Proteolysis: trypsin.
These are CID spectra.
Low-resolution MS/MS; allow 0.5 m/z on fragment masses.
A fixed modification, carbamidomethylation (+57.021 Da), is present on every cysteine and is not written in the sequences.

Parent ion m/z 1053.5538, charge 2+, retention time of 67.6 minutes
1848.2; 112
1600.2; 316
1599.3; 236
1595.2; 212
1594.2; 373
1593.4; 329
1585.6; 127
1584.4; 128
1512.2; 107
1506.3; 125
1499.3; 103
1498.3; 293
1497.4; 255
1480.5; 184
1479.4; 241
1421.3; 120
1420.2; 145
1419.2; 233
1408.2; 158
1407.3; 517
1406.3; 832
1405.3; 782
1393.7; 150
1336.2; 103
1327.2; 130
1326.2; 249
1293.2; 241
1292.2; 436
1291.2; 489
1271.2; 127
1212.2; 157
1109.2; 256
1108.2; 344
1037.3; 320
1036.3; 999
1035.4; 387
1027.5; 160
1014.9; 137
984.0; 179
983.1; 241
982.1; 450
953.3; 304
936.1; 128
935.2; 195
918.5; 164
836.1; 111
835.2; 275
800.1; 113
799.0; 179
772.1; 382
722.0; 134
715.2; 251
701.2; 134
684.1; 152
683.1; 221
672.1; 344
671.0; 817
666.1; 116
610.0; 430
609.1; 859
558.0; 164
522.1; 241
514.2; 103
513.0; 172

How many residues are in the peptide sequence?
20 residues long.

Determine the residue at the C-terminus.
Lysine (K).

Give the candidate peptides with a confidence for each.
SIAQISTPDASSILISPYDK (0.95)

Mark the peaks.
ion	m/z
y4	522.1
y5	609.1
y6	722.0
y7	835.2
y9	1035.4
y13	1405.3
y15	1593.4
y18 2+	953.3
b5	513.0
b7	701.2
b13	1271.2
b15	1497.4
b7-H2O	683.1
y5 M+1	610.0
y7 M+1	836.1
y13 M+1	1406.3
b15 M+1	1498.3
y15 M+1	1594.2